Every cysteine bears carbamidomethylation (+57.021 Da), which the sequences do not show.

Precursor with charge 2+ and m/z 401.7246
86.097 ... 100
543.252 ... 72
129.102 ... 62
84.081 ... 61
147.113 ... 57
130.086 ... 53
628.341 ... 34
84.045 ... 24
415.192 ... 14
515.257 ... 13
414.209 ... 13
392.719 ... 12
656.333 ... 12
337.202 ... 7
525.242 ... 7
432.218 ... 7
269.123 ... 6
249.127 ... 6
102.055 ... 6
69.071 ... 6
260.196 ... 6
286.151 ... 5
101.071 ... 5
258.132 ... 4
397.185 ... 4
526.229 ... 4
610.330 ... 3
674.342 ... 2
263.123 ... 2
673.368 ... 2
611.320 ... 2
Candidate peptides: {"EREAGIK": "low"}
Neutral mass: 801.435 Da
Marked peaks:
imm(E-H2O): 84.045
imm(K-NH3): 84.081
imm(L/I): 86.097
a1: 102.055
y1-H2O: 129.102
y1-NH3: 130.086
y1: 147.113
y2: 260.196
b5-H2O++: 263.123
b2-NH3: 269.123
b2: 286.151
y6++: 337.202
precursor-H2O++: 392.719
b3-H2O: 397.185
int. REAG: 414.209
b3: 415.192
a5: 515.257
b5-H2O: 525.242
b5-NH3: 526.229
b5: 543.252
a6: 628.341
b6: 656.333

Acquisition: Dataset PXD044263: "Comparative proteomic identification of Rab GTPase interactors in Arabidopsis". The sample originates from Arabidopsis thaliana. Conditions of this sample: strain: Col-0; material: roots; treatment: naphthyl acetic acid; dose: 5 µM; time: 3 days after treatment (17 days growth); medium: 0.3x Murashige and Skoog, 1% sucrose, liquid; extract: anti-GFP co-immunoprecipitation of crosslinked microsomes. The proteins had been digested by trypsin. Data acquired on Q Exactive.